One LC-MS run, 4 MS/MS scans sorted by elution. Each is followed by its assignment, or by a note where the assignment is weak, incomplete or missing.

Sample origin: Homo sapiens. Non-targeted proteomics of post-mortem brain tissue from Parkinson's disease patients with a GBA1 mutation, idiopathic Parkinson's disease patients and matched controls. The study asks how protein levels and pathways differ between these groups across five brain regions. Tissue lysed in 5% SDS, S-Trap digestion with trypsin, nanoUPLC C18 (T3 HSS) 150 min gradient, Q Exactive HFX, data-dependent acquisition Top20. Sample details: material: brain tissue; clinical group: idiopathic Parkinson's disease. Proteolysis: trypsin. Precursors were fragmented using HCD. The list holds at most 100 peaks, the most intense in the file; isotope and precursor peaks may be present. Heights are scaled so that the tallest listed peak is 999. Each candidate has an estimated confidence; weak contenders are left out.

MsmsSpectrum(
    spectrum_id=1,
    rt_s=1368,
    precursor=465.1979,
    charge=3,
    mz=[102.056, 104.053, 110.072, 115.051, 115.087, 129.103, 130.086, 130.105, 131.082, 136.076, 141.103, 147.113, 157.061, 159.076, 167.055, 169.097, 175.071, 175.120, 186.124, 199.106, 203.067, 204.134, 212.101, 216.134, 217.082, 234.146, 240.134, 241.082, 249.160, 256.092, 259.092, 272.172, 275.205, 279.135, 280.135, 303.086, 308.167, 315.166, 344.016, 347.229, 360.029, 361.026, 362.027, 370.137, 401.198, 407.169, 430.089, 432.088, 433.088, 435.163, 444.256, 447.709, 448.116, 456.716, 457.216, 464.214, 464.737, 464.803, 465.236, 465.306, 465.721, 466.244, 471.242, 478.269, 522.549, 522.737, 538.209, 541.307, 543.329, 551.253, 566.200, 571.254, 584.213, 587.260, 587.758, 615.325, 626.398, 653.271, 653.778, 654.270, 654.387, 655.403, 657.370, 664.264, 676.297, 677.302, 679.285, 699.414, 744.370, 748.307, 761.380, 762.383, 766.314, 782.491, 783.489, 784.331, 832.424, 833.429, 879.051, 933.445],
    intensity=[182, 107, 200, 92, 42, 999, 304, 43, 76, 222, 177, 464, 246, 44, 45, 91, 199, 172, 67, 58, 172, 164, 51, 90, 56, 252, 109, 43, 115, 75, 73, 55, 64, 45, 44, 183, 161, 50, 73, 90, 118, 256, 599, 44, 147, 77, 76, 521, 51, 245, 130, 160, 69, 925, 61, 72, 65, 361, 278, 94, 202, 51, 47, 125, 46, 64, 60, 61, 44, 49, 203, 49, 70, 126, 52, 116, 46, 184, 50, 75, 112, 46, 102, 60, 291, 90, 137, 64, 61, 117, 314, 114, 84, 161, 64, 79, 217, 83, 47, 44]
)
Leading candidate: SDEEEKPDMEGK
Certainty: 99%
Also possible: none found
PTMs: none
Theoretical neutral mass: 1392.5715 Da
Explained intensity: 24%
Bonds covered: 5 of 11
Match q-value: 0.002
Source protein: Transcription elongation factor A protein-like 5 (TCEAL5, Q5H9L2)
Measured neutral mass: 1392.572 Da
Identified fragments:
102.06  immonium E
104.05  immonium M
129.10  y1-H2O
130.09  y1-NH3
130.11  y1-H2O M+1
147.11  y1
175.07  a2
186.12  y2-H2O
203.07  b2
204.13  y2
315.17  y3-H2O
522.74  y9-H2O++
587.26  y10-H2O++
587.76  y10-H2O++ M+1
676.30  y6
677.30  y6 M+1
933.45  y8

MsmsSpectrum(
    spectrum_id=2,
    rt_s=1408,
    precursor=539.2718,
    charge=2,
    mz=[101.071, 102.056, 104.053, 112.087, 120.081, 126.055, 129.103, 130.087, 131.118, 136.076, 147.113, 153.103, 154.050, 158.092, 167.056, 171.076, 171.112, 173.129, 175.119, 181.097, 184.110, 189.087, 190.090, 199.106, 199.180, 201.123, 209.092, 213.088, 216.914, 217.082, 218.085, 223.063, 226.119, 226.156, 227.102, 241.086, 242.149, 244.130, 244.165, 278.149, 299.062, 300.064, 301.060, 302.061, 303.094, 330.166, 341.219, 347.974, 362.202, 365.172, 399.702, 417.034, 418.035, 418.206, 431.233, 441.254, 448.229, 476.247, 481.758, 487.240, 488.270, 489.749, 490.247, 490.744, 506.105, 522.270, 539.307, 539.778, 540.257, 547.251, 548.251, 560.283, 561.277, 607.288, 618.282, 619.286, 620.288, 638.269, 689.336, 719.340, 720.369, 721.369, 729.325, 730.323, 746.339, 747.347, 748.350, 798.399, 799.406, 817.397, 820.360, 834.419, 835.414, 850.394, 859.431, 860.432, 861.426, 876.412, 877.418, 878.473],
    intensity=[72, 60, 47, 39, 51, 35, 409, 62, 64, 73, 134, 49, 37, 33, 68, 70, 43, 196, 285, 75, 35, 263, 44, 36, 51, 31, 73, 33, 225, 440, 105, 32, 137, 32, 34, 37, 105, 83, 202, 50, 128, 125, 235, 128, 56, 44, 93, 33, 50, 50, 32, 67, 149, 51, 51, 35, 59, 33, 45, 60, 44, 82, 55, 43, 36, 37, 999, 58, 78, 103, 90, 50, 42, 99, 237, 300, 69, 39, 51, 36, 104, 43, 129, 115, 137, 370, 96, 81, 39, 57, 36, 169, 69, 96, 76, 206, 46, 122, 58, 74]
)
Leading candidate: DKNLMNSGAK
Certainty: 90%
Also possible: none found
PTMs: none
Theoretical neutral mass: 1076.5284 Da
Explained intensity: 15%
Bonds covered: 7 of 9
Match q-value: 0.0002
Source protein: Unconventional myosin-Va (MYO5A, Q9Y4I1)
Measured neutral mass: 1076.529 Da
Identified fragments:
104.05  immonium M
129.10  y1-H2O
130.09  y1-NH3
147.11  y1
201.12  y2-NH3
226.12  b2-H2O
227.10  b2-NH3
244.13  b2
362.20  y4
476.25  y5
481.76  y9++
607.29  y6
720.37  y7
721.37  y7 M+1
817.40  y8-NH3
834.42  y8
Further peaks fit a co-eluting peptide: SEIQAEQDR (2+, m/z 538.26): y1 175.12, b2 217.08, b3 330.17, y3 418.21, y4 547.25, y5 618.28, y6 746.34, y7 859.43

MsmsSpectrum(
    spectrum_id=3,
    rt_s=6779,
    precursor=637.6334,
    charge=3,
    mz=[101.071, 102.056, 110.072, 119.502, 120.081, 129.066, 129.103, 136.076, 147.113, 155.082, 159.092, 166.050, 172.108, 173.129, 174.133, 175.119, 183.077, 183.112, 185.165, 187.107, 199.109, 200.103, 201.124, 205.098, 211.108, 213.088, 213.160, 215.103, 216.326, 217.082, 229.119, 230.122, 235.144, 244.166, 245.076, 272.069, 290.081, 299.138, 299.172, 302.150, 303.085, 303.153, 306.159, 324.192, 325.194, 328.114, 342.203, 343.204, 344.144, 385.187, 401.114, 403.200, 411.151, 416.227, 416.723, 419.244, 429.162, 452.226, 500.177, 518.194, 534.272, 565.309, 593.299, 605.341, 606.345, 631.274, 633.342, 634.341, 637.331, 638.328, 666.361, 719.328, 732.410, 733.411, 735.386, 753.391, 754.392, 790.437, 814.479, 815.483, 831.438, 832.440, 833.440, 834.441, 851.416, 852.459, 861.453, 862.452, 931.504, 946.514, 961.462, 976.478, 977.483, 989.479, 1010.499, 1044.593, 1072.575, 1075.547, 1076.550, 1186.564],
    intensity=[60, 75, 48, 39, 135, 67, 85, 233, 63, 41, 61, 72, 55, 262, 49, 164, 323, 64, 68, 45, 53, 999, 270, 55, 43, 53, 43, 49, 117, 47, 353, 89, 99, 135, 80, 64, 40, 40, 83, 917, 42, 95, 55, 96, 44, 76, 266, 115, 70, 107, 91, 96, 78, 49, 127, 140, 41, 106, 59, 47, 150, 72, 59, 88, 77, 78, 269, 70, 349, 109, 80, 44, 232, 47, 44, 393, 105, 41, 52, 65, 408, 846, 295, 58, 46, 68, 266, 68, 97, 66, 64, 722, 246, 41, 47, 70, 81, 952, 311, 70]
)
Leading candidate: EC[+57.0215]EVLPDDTVSTLYNR
Certainty: 90%
Also possible: none found
PTMs: carbamidomethylation on C2
Theoretical neutral mass: 1909.8728 Da
Explained intensity: 12%
Bonds covered: 9 of 15
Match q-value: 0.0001
Source protein: Cytosolic 10-formyltetrahydrofolate dehydrogenase (ALDH1L1, O75891)
Measured neutral mass: 1909.878 Da
Identified fragments:
102.06  a1
136.08  immonium Y
175.12  y1
272.07  b2-H2O
290.08  b2
401.11  b3-H2O
452.23  y3
500.18  b4-H2O
518.19  b4
565.31  y4
631.27  b5
666.36  y5
735.39  y6-H2O
753.39  y6
754.39  y6 M+1
852.46  y7

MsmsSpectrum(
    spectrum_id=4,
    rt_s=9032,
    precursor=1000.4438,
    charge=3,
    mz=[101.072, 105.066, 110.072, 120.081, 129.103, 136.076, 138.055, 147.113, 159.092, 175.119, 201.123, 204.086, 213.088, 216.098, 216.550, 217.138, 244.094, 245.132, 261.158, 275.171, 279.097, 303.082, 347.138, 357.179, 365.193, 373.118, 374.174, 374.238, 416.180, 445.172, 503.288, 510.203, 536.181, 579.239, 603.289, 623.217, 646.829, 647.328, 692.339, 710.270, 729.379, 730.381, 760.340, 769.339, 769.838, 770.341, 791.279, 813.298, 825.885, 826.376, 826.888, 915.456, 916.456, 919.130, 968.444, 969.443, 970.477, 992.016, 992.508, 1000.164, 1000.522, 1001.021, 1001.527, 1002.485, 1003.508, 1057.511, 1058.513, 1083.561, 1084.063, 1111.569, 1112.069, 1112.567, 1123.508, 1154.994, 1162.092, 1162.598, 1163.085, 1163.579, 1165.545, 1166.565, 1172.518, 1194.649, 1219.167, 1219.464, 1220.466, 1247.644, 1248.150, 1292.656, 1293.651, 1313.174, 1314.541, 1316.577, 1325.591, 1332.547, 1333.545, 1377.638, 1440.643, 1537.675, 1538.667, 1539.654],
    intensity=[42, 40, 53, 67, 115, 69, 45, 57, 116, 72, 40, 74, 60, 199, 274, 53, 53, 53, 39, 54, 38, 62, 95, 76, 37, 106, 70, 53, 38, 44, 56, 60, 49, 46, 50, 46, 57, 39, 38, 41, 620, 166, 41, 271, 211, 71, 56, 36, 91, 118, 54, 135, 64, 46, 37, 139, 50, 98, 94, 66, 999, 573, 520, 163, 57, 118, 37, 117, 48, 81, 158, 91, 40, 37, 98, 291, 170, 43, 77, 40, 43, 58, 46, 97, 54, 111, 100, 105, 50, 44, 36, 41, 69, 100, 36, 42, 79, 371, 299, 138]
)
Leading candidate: DGKDYIFEVMDC[+57.0215]SM[+15.9949]PLIGEHQVEDR
Certainty: 45%
Also possible: DGKDYIFEVM[+15.9949]DC[+57.0215]SMPLIGEHQVEDR [45%]
Too few site-determining ions to place the modification firmly.
Source protein: Synapsin-2 (SYN2, Q92777)
Measured neutral mass: 2998.310 Da
Identified fragments for the leading candidate:
101.07  immonium Q
110.07  immonium H
120.08  immonium F
136.08  immonium Y
175.12  y1
416.18  b4
579.24  b5
646.83  y11++
647.33  y11++ M+1
692.34  b6
968.44  b8
969.44  y8
1292.66  y11
1293.65  y11 M+1